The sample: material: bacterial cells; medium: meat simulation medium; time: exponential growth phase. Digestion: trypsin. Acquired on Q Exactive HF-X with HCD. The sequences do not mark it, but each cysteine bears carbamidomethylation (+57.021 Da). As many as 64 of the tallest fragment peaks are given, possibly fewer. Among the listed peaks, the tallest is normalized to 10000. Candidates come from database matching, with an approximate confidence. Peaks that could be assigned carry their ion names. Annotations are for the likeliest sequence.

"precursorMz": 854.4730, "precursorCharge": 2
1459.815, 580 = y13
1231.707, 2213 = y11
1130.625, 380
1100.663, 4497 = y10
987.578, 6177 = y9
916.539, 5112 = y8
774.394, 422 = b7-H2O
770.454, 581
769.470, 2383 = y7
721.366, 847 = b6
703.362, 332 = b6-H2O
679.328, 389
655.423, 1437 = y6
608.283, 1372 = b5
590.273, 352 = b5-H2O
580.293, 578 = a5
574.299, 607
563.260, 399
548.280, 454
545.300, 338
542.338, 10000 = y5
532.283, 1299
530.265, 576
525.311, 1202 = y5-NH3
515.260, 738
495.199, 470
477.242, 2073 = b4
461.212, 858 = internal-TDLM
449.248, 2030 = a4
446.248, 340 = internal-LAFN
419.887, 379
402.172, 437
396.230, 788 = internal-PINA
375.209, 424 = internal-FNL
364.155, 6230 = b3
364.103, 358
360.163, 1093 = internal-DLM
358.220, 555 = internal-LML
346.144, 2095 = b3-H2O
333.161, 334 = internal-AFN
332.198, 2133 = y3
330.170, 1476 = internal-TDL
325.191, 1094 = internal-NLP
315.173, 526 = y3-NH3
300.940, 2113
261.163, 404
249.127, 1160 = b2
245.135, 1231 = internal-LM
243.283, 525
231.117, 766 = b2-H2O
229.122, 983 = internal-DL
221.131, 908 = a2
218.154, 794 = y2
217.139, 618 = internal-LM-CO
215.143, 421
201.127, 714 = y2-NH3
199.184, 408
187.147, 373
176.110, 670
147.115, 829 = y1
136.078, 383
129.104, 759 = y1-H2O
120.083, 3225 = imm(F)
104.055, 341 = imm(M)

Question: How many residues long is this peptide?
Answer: It has 15 residues.

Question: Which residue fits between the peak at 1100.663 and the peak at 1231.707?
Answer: The spacing comes out at 131.044. That corresponds to methionine (M), residue mass 131.040.

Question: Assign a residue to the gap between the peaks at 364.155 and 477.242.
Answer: Gap of 113.087 observed, consistent with residue mass 113.084 for leucine or isoleucine (L/I).

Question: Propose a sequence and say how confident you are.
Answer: FTDLMLAFNLPINAK (confidence 99%)

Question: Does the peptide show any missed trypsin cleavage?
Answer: It has none.

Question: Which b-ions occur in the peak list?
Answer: b2, b3, b4, b5 and b6.

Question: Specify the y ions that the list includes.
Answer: y1, y2, y3, y5, y6, y7, y8, y9, y10, y11 and y13.

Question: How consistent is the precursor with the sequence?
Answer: The expected m/z is 854.4606, making the error +14.6 ppm.